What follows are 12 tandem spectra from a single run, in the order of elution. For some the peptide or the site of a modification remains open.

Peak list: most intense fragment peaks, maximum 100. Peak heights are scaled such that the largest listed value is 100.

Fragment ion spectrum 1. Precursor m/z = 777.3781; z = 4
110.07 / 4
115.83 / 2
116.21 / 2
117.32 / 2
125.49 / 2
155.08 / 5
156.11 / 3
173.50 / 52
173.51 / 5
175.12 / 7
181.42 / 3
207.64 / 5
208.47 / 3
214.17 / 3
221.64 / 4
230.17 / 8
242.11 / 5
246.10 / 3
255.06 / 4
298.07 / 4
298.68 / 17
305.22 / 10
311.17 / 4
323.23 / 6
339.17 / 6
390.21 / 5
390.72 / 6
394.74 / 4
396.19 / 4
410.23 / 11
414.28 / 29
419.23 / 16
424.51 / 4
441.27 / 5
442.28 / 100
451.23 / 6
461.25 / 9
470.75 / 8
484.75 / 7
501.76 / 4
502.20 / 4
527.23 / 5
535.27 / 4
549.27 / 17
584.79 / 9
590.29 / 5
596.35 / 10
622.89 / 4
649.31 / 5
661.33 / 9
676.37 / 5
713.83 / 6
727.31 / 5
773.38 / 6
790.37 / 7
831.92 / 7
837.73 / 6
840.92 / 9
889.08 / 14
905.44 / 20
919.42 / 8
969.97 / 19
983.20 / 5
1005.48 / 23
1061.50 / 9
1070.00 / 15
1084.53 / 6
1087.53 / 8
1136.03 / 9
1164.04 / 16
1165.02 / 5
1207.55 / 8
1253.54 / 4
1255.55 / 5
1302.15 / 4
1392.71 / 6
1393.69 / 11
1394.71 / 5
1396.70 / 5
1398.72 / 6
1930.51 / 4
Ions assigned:
m/z 110.07: imm H
m/z 155.08: int PG
m/z 175.12: y1
m/z 221.64: b1++
m/z 242.11: int GPS
m/z 298.68: b3++
m/z 305.22: intact tag
m/z 339.17: int PGPS
m/z 390.21: y3
m/z 390.72: b5++
m/z 396.19: int PGPSG
m/z 410.23: b6-H2O++
m/z 414.28: a1
m/z 419.23: b6++
m/z 442.28: b1
m/z 461.25: y4
m/z 484.75: b7++
m/z 502.20: int PSGME
m/z 527.23: int PGPSGM
m/z 549.27: b8++
m/z 584.79: b9++
m/z 590.29: y5
m/z 596.35: b3
m/z 649.31: b10++
m/z 661.33: y6
m/z 676.37: y9++
m/z 713.83: b11++
m/z 790.37: y7
m/z 831.92: y12-H2O++
m/z 837.73: y20+++
m/z 840.92: y12++
m/z 889.08: y22+++
m/z 905.44: y13++
m/z 919.42: y8
m/z 969.97: y14++
m/z 1005.48: y15++
m/z 1061.50: y16-NH3++
m/z 1070.00: y16++
m/z 1164.04: y18++
m/z 1207.55: y19++
Peptide candidates: {"(+304.21)-HPGPSGMEAEEEAEK(+304.21)EEAEAQSR": "almost certain, 99%"}
Elemental formula: C116[13C]14H206N32[15N]4O49S
Monoisotopic mass: 3105.4806 Da
Error: +0.9 ppm
Protein: Phostensin (Ppp1r18, Q8BQ30)
Residues: 346-368
Observed mass: 3105.483 Da

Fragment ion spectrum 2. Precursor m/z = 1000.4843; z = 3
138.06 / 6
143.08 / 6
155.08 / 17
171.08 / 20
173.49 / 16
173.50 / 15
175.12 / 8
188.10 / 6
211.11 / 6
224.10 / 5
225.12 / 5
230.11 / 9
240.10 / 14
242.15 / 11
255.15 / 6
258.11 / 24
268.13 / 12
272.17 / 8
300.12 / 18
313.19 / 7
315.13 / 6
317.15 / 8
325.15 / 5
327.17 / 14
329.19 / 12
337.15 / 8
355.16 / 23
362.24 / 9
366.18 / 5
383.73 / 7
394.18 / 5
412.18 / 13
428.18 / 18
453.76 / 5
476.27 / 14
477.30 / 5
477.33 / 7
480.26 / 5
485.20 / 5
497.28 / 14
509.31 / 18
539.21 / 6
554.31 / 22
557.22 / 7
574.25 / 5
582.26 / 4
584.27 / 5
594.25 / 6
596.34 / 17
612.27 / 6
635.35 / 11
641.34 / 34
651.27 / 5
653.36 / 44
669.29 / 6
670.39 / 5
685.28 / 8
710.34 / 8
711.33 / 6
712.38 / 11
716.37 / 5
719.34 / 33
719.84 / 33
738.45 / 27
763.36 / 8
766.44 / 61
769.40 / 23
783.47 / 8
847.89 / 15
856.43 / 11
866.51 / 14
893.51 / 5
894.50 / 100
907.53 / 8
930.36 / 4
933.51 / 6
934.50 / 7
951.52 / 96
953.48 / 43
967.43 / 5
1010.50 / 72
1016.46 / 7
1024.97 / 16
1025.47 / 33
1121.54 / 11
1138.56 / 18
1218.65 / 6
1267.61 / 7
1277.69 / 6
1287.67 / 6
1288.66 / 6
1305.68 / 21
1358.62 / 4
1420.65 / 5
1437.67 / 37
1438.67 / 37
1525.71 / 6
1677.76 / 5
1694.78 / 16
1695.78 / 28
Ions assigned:
m/z 143.08: int P(+15.99)G-CO
m/z 155.08: int GP
m/z 171.08: int P(+15.99)G
m/z 175.12: y1
m/z 211.11: int PP(+15.99)
m/z 230.11: int EQ-CO
m/z 240.10: int EQ-H2O
m/z 242.15: int LQ
m/z 255.15: y2-NH3
m/z 258.11: int EQ
m/z 268.13: int GPP(+15.99)
m/z 272.17: y2
m/z 300.12: int P(+15.99)GE
m/z 315.13: int GEQ
m/z 325.15: int GPP(+15.99)G
m/z 329.19: y3
m/z 355.16: int PP(+15.99)GS
m/z 362.24: b1
m/z 412.18: int EQGP
m/z 428.18: int P(+15.99)GEQ
m/z 480.26: y5-NH3
m/z 485.20: int P(+15.99)GEQG
m/z 497.28: y5
m/z 509.31: b2
m/z 554.31: y6
m/z 557.22: int P(+15.99)GSP(+15.99)GE
m/z 582.26: int P(+15.99)GEQGP
m/z 596.34: b3
m/z 635.35: b4-H2O
m/z 641.34: y7
m/z 653.36: b4
m/z 710.34: y16-H2O++
m/z 712.38: y8
m/z 719.34: y16++
m/z 719.84: y16++ iso1
m/z 738.45: a5
m/z 766.44: b5
m/z 769.40: y9
m/z 847.89: y19++
m/z 856.43: y10
m/z 866.51: a6
m/z 894.50: b6
m/z 933.51: b7-H2O
m/z 934.50: b7-NH3
m/z 951.52: b7
m/z 953.48: y11
m/z 967.43: y22-H2O++
m/z 1010.50: y12
m/z 1016.46: y23-NH3++
m/z 1024.97: y23++
m/z 1025.47: y23++ iso1
m/z 1121.54: y13-NH3
m/z 1138.56: y13
m/z 1218.65: b10
m/z 1267.61: y14
m/z 1277.69: a11
m/z 1287.67: b11-H2O
m/z 1288.66: b11-NH3
m/z 1305.68: b11
m/z 1420.65: y16-NH3
m/z 1437.67: y16
m/z 1438.67: y16 iso1
m/z 1677.76: y19-NH3
m/z 1694.78: y19
m/z 1695.78: y19 iso1
Peptide candidates: {"(+304.21)-GFSGLQGPP(+15.99)GSP(+15.99)GSP(+15.99)GEQGPSGASGPAGPR": "more likely than not, 70%", "(+304.21)-GFSGLQGP(+15.99)PGSP(+15.99)GSP(+15.99)GEQGPSGASGPAGPR": "less likely, 5%"}
Localization is not certain.
Observed mass: 2998.431 Da

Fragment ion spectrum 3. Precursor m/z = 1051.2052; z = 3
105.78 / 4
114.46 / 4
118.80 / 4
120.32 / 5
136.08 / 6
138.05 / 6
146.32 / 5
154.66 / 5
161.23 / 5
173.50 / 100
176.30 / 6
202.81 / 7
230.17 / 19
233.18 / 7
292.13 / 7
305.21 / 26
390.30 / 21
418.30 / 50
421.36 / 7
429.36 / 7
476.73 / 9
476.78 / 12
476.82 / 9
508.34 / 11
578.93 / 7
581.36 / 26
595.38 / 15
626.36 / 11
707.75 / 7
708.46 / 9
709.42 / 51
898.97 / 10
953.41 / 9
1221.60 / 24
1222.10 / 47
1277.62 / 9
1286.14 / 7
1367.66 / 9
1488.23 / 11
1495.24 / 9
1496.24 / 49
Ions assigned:
m/z 136.08: imm Y
m/z 305.21: intact tag
m/z 390.30: a1
m/z 418.30: b1
m/z 508.34: y2
m/z 581.36: b2
m/z 595.38: y3
m/z 708.46: y4
m/z 709.42: b3
m/z 1221.60: y18++
m/z 1222.10: y18++ iso1
Peptide candidates: {"(+304.21)-LYQPEYQEVSTEEQREEISGK(+304.21) as its M+1 isotope": "about even, 60%", "(+304.21)-LYQPEYQEVSTEEQ(+0.98)REEISGK(+304.21)": "less likely, 20%", "(+304.21)-LYQPEYQ(+0.98)EVSTEEQREEISGK(+304.21)": "less likely, 5%"}
Protein: Hypoxia up-regulated protein 1 (Hyou1, Q9JKR6)
Residues: 754-774
Observed mass: 3150.594 Da (M+1 peak)

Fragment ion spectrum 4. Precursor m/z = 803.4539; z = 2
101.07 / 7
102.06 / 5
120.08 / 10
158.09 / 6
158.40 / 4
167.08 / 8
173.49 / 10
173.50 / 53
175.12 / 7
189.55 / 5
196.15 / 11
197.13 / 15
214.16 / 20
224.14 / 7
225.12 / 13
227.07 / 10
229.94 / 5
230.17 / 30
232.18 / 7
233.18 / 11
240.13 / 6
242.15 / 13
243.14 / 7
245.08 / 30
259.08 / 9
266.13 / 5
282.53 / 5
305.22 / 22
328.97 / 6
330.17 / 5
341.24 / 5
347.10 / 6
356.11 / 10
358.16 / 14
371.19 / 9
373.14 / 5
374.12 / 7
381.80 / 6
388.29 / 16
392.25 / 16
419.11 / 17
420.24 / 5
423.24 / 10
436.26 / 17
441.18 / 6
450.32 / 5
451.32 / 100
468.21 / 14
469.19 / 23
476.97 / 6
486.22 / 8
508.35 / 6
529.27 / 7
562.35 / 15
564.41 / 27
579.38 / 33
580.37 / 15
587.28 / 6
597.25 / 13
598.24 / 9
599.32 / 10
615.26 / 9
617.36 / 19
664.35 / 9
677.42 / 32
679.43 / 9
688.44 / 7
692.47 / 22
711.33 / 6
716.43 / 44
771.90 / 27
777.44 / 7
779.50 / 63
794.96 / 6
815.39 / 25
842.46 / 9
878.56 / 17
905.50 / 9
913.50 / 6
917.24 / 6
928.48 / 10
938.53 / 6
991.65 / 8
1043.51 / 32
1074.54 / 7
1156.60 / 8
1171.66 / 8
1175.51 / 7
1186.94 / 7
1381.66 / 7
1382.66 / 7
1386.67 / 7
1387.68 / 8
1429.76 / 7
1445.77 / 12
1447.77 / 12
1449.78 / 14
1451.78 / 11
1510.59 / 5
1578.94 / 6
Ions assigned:
m/z 101.07: a1
m/z 102.06: imm E
m/z 214.16: a2
m/z 224.14: b2-H2O
m/z 225.12: b2-NH3
m/z 242.15: b2
m/z 305.22: intact tag
m/z 356.11: int EDE-H2O
m/z 358.16: int LED
m/z 371.19: b3
m/z 374.12: int EDE
m/z 451.32: y1
m/z 468.21: b4-H2O
m/z 469.19: b4-NH3
m/z 486.22: b4
m/z 562.35: y2-NH3
m/z 579.38: y2
m/z 597.25: b5-H2O
m/z 598.24: b5-NH3
m/z 615.26: b5
m/z 692.47: y3
m/z 779.50: y4
m/z 878.56: y5
m/z 991.65: y6
Peptide candidates: {"QLEDELVSLQK(+304.21)": "almost certain, 99%"}
Elemental formula: C64[13C]7H121N15[15N]2O24
Monoisotopic mass: 1604.8946 Da
Error: -0.8 ppm
Protein: Tropomyosin alpha-1 chain (Tpm1, P58771)
Residues: 38-48
Observed mass: 1604.893 Da

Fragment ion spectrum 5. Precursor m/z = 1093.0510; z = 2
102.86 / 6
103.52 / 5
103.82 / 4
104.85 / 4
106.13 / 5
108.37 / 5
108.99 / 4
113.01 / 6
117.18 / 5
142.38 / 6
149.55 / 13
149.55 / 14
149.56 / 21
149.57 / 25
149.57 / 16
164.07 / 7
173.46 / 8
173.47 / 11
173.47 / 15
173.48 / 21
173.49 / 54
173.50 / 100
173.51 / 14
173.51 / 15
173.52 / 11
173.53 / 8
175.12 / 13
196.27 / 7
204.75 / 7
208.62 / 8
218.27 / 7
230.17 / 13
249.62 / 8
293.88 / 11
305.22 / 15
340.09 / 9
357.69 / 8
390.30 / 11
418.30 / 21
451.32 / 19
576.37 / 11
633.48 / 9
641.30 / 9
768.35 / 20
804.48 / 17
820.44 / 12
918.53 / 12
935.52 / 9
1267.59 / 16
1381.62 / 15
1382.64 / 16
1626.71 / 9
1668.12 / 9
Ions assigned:
m/z 175.12: y1
m/z 305.22: intact tag
m/z 390.30: a1
m/z 418.30: b1
m/z 576.37: b3
m/z 768.35: y6
m/z 804.48: b5
m/z 918.53: b6
m/z 1267.59: y11
m/z 1381.62: y12
Peptide candidates: {"(+304.21)-LGTLDNPSSLDETAYER": "highly likely, 90%"}
Elemental formula: C87[13C]7H150N22[15N]2O35
Monoisotopic mass: 2184.0871 Da
Error: +0.2 ppm
Protein: Frataxin, mitochondrial (Fxn, O35943)
Residues: 78-94
Observed mass: 2184.087 Da
Termini: one end was not made by the enzyme

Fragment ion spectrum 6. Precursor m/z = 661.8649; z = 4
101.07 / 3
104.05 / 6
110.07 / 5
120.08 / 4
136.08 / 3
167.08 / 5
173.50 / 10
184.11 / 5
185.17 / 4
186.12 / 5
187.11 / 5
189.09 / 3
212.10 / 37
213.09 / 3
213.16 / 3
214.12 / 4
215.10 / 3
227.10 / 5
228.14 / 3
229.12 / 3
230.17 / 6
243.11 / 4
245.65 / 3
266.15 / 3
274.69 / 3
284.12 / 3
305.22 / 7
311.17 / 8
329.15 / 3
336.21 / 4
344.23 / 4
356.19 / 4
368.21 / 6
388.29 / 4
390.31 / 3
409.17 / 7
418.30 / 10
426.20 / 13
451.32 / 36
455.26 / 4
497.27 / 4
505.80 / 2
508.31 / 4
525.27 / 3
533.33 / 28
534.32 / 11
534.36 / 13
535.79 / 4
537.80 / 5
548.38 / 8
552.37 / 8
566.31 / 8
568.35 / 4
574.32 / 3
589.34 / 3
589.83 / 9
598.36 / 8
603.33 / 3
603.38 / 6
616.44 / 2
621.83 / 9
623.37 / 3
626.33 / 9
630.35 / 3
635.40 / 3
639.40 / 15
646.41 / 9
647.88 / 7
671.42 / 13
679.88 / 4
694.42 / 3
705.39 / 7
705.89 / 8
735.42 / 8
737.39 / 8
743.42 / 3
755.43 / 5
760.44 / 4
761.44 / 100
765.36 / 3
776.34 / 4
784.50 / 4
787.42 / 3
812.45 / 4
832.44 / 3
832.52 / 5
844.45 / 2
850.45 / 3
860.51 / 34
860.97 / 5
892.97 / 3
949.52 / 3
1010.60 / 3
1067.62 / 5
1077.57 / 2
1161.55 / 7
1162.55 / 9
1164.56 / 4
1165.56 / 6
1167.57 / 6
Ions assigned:
m/z 101.07: imm Q
m/z 104.05: imm M
m/z 110.07: imm H
m/z 184.11: int PN-CO
m/z 186.12: int NV-CO
m/z 187.11: int DV-CO
m/z 212.10: int PN
m/z 214.12: int NV
m/z 215.10: int DV
m/z 227.10: int PE
m/z 228.14: int VQ
m/z 229.12: int DI
m/z 284.12: int GPE
m/z 305.22: intact tag
m/z 311.17: int VPN
m/z 329.15: int NVD
m/z 336.21: y3-CH4SO++
m/z 368.21: y3++
m/z 390.31: a1
m/z 418.30: b1
m/z 426.20: int DVPN
m/z 451.32: y1
m/z 505.80: y6-CH4SO++
m/z 525.27: int PNVDV
m/z 533.33: b2
m/z 534.32: y7-CH4SO++
m/z 534.36: y2-CH4SO
m/z 537.80: y6++
m/z 566.31: y7++
m/z 598.36: y2
m/z 621.83: y8-NH3++
m/z 630.35: y8++
m/z 646.41: b3
m/z 647.88: y9-CH4SO++
m/z 671.42: y3-CH4SO
m/z 679.88: y9++
m/z 705.39: y10-CH4SO++
m/z 705.89: y10-CH4SO++ iso1
m/z 735.42: y3
m/z 737.39: y10++
m/z 761.44: b4
m/z 784.50: y4-CH4SO
m/z 832.52: a5
m/z 860.51: b5
m/z 1010.60: y6-CH4SO
m/z 1067.62: y7-CH4SO
Peptide candidates: {"(+304.21)-LDIDVPNVDVQGPELHM(+15.99)K(+304.21) as its M+1 isotope": "highly likely, 95%"}
Elemental formula: C104[13C]14H193N25[15N]4O36S
Monoisotopic mass: 2642.4235 Da
Protein: AHNAK nucleoprotein (Ahnak, E9Q616)
Residues: 858-875
Observed mass: 2643.430 Da (M+1 peak)

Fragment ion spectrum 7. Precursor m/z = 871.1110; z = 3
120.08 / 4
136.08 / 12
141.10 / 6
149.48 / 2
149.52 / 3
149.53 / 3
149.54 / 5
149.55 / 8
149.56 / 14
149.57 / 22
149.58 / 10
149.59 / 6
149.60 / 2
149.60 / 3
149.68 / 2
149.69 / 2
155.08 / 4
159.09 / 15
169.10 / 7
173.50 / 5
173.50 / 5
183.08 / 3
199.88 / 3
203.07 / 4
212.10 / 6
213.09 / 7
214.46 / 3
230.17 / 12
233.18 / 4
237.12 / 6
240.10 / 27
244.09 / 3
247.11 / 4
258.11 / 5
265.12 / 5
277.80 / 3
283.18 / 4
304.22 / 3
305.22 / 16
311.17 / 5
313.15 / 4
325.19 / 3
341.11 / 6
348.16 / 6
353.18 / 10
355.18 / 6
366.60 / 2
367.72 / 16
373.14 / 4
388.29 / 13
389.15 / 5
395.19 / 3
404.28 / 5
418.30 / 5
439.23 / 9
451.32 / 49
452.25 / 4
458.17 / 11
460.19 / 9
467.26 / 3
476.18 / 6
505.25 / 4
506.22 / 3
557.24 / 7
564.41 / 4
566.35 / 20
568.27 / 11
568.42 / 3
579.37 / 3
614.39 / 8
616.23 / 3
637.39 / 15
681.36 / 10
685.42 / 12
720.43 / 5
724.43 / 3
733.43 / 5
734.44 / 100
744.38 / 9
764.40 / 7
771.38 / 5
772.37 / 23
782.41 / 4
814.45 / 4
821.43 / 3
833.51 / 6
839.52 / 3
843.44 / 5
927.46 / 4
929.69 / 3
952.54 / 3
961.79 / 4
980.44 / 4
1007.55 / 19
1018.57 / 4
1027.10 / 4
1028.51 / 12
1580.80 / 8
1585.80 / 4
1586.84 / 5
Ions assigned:
m/z 136.08: imm Y
m/z 159.09: imm W
m/z 203.07: b2
m/z 212.10: int PGG
m/z 305.22: intact tag
m/z 311.17: int PGGV
m/z 313.15: int GTPG
m/z 367.72: y4++
m/z 389.15: b3
m/z 439.23: int PGGVQ
m/z 451.32: y1
m/z 458.17: b4-H2O
m/z 476.18: b4
m/z 557.24: b5-H2O
m/z 566.35: y2
m/z 568.27: int PGGVQE
m/z 637.39: y3
m/z 734.44: y4
m/z 833.51: y5
Peptide candidates: {"SDWSVGTPGGVQEITYTVPADK(+304.21)": "highly likely, 90%"}
Elemental formula: C110[13C]7H180N26[15N]2O39
Monoisotopic mass: 2610.3138 Da
Error: -1.0 ppm
Protein: Far upstream element (FUSE) binding protein 3 (Fubp3, Q3TIX6)
Residues: 344-365
Observed mass: 2610.311 Da

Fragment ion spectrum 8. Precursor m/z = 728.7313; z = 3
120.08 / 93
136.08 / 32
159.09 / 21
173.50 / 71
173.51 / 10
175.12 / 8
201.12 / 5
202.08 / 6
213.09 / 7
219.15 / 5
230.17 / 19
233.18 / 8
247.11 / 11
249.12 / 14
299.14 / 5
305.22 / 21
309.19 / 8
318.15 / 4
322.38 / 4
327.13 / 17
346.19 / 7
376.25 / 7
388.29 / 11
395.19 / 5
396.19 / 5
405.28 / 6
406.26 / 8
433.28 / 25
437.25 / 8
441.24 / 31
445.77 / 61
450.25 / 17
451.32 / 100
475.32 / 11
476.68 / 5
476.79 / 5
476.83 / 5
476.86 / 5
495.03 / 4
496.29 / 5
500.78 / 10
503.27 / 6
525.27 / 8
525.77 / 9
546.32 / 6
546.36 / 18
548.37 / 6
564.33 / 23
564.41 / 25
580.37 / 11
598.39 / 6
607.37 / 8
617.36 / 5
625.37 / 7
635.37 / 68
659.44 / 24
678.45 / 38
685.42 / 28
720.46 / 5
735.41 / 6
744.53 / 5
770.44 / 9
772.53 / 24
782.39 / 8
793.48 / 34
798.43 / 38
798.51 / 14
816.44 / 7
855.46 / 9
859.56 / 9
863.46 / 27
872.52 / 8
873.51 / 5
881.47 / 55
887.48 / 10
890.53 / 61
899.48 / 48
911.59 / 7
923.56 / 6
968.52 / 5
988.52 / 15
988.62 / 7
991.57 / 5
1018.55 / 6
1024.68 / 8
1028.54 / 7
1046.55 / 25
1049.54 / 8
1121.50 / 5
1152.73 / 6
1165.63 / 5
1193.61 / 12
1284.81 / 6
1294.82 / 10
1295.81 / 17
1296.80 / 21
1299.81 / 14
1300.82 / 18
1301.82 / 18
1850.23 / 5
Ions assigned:
m/z 120.08: imm F
m/z 136.08: imm Y
m/z 213.09: int PN(+0.98)
m/z 249.12: int TF
m/z 305.22: intact tag
m/z 327.13: int PN(+0.98)N
m/z 396.19: int TFF
m/z 406.26: b1
m/z 437.25: y5-NH3++
m/z 445.77: y5++
m/z 451.32: y1
m/z 496.29: y6++
m/z 546.32: b3-H2O
m/z 564.33: b3
m/z 564.41: y2
m/z 607.37: a4
m/z 617.36: b4-H2O
m/z 635.37: b4
m/z 678.45: y3
m/z 770.44: a5
m/z 793.48: y4
m/z 798.43: b5
m/z 873.51: y5-NH3
m/z 881.47: b6-H2O
m/z 890.53: y5
m/z 899.48: b6
m/z 991.57: y6
m/z 1018.55: a7
m/z 1028.54: b7-H2O
m/z 1046.55: b7
m/z 1165.63: a8
m/z 1193.61: b8
Peptide candidates: {"(+304.21)-TGTAYTFFTPN(+0.98)NIK(+304.21)": "almost certain, 98%"}
Elemental formula: C89[13C]14H156N18[15N]4O29
Monoisotopic mass: 2183.1760 Da
Error: -1.8 ppm
Protein: Probable ATP-dependent RNA helicase DDX5 (Ddx5, Q61656)
Residues: 438-451
Observed mass: 2183.172 Da

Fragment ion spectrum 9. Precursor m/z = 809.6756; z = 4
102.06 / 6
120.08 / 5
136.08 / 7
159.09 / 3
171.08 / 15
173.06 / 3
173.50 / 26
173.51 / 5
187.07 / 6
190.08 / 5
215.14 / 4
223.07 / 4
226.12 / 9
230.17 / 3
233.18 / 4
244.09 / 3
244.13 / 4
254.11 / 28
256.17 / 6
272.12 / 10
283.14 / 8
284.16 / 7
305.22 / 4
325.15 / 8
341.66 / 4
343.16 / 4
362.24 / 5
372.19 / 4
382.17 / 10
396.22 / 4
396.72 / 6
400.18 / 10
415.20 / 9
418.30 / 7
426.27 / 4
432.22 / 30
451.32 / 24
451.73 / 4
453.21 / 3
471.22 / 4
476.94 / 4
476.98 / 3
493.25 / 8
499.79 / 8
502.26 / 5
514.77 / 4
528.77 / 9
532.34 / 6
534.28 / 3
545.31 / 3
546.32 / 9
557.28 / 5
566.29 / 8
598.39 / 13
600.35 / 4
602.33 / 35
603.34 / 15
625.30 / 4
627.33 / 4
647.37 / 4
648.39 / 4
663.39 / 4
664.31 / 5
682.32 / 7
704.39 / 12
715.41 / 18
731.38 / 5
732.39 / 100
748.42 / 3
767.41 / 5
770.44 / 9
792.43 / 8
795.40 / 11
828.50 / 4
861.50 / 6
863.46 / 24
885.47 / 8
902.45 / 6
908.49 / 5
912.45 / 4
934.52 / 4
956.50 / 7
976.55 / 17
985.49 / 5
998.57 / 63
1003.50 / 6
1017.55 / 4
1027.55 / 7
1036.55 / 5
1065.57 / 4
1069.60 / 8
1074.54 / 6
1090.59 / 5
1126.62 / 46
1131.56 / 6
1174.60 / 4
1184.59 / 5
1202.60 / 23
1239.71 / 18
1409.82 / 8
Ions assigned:
m/z 102.06: imm E
m/z 171.08: int P(+15.99)G
m/z 187.07: int GE
m/z 226.12: int PQ
m/z 254.11: int P(+15.99)GT-H2O
m/z 272.12: int P(+15.99)GT
m/z 283.14: int GPQ
m/z 284.16: int P(+15.99)GI
m/z 305.22: intact tag
m/z 343.16: int P(+15.99)GTA
m/z 362.24: b1
m/z 396.22: int PQGL
m/z 400.18: int P(+15.99)GTAG
m/z 415.20: y4-NH3
m/z 432.22: y4
m/z 471.22: int P(+15.99)GTAGA
m/z 499.79: y10++
m/z 545.31: y5
m/z 546.32: b3
m/z 602.33: y6
m/z 603.34: b4
m/z 704.39: a5
m/z 715.41: y7
m/z 732.39: b5
m/z 828.50: y8
m/z 902.45: b7
m/z 985.49: b8-H2O
m/z 998.57: y10
m/z 1003.50: b8
m/z 1017.55: y22++
m/z 1069.60: y11
m/z 1074.54: b9
m/z 1126.62: y12
m/z 1131.56: b10
m/z 1184.59: b11-H2O
m/z 1202.60: b11
m/z 1239.71: y13
m/z 1409.82: y15
Peptide candidates: {"(+304.21)-GPSGEP(+15.99)GTAGAP(+15.99)GTAGPQGLLGAP(+15.99)GILGLP(+15.99)GSR": "more likely than not, 70%"}
Observed mass: 3234.673 Da

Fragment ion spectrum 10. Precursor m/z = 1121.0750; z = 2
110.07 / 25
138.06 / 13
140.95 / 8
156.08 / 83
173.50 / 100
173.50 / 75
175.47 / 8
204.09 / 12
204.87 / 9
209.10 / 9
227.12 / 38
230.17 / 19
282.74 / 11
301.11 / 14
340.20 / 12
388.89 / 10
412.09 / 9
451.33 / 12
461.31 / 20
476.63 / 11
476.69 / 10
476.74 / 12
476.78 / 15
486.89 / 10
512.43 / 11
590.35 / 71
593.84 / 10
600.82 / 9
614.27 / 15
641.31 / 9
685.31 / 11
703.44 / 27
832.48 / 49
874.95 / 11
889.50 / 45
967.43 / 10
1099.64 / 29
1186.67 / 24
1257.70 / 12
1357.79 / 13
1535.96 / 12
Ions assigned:
m/z 110.07: imm H
m/z 156.08: y1
m/z 209.10: y2-H2O
m/z 227.12: y2
m/z 340.20: y3
m/z 461.31: b2
m/z 590.35: b3
m/z 641.31: y5
m/z 703.44: b4
m/z 832.48: b5
m/z 889.50: b6
m/z 967.43: y8-NH3
m/z 1099.64: b8
m/z 1186.67: b9
m/z 1257.70: b10
Peptide candidates: {"(+304.21)-GVEIEGPLSAQTNWDIAH": "almost certain, 99%"}
Elemental formula: C93[13C]7H154N24[15N]2O32
Monoisotopic mass: 2240.1398 Da
Error: -1.9 ppm
Protein: Proteasome subunit beta type-4 (Psmb4, P99026)
Residues: 241-258
Observed mass: 2240.135 Da
Termini: one end was not made by the enzyme

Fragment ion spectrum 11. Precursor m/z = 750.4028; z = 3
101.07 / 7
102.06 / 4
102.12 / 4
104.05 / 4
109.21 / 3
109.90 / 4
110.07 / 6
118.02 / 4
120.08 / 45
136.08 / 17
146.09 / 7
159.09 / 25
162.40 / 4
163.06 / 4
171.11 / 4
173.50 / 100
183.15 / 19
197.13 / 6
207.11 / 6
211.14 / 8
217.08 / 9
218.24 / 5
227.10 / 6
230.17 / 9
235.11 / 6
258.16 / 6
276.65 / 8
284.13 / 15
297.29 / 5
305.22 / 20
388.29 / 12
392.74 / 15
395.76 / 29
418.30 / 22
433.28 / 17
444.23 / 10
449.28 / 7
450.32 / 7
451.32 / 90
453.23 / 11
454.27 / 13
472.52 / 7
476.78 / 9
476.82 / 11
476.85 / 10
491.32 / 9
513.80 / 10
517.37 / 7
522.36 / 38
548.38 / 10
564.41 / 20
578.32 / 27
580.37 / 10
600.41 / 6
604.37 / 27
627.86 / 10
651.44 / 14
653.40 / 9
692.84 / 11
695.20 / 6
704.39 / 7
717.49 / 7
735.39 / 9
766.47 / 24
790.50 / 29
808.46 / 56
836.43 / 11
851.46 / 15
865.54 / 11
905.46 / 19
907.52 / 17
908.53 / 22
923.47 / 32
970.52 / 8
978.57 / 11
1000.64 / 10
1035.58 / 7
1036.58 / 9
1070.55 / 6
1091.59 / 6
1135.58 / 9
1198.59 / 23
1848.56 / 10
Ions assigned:
m/z 101.07: imm Q
m/z 102.06: imm E
m/z 120.08: imm F
m/z 159.09: imm W
m/z 305.22: intact tag
m/z 433.28: y5++
m/z 451.32: y1
m/z 491.32: b2
m/z 564.41: y2
m/z 651.44: y3
m/z 735.39: b4
m/z 766.47: y4
m/z 836.43: b5
m/z 865.54: y5
m/z 905.46: b6-H2O
m/z 923.47: b6
m/z 1070.55: b7
m/z 1198.59: b8
Peptide candidates: {"(+304.21)-SVEDTSFQWVDSLK(+304.21)": "almost certain, 99%"}
Elemental formula: C89[13C]14H159N19[15N]4O32
Monoisotopic mass: 2248.1873 Da
Error: -0.3 ppm
Protein: Fatty acid synthase (Fasn, P19096)
Residues: 1410-1423
Observed mass: 2248.187 Da
Termini: one end was not made by the enzyme

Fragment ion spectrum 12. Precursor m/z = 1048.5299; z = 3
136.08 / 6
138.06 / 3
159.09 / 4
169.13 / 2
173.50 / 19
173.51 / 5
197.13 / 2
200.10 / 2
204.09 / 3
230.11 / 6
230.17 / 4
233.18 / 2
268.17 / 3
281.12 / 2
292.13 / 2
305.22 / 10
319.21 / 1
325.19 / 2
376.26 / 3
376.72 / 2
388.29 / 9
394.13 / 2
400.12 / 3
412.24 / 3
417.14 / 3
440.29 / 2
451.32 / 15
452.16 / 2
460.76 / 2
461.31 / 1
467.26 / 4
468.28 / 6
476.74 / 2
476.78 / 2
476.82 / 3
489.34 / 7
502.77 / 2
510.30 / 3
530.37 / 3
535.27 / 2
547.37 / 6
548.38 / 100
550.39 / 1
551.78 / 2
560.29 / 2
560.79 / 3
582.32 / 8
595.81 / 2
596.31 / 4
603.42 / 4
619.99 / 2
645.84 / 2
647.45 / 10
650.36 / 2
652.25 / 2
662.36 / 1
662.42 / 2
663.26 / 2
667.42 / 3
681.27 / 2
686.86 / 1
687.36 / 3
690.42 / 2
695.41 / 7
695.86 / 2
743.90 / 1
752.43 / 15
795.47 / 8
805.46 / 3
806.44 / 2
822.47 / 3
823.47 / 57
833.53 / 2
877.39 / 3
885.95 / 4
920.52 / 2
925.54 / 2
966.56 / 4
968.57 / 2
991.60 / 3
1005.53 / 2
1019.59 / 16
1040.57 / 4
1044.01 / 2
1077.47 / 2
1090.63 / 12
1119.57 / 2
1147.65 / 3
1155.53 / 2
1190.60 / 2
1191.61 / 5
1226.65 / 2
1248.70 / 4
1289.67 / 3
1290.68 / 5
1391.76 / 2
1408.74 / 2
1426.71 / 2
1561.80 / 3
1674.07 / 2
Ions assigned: none made
Peptide candidates: no reliable match
Observed mass: 3142.568 Da

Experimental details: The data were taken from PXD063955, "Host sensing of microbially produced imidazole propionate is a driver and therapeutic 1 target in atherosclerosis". Organism(s): Mus musculus. Digestion was done with trypsin. Fragmentation by HCD; spectra measured on Orbitrap Fusion.